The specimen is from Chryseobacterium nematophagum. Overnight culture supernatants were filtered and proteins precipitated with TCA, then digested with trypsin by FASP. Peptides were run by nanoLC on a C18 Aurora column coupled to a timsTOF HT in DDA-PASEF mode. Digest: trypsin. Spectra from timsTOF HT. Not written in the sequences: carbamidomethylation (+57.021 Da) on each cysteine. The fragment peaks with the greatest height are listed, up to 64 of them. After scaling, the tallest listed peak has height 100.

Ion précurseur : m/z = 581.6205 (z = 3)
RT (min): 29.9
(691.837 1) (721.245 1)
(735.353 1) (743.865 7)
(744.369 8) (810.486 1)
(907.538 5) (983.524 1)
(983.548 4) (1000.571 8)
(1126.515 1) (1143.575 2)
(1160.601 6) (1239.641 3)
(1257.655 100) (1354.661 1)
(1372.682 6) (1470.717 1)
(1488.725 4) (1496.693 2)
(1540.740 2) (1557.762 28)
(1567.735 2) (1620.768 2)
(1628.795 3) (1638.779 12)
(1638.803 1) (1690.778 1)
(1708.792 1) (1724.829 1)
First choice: NAANDPCPAGFRVPTR
Reliability: strong, 90%
Next best: none close
Modified residues: only the fixed ones
Monoisotopic mass: 1741.8318 Da
Share of listed intensity explained: 82%
Cleavages seen: 7 of 15
Protein match: Uncharacterized protein (D1632_12220, A0A3M7L6N7)
Position in protein: 506-521
Organism: Chryseobacterium nematophagum
Observed mass: 1741.840 Da
Stretches of unproven order: P8-R16
Peak assignments:
y9	1000.571
y10 +C	1160.601
y11 +P	1257.655
y12 +D	1372.682
y13²⁺ +N	743.865
y14 +A	1557.762
y15 +A	1628.795
y9-NH3	983.548
y10-NH3	1143.575
y11-H2O	1239.641
y12-H2O	1354.661
y13-NH3²⁺	735.353
y14-NH3	1540.740
y13²⁺ 13C	744.369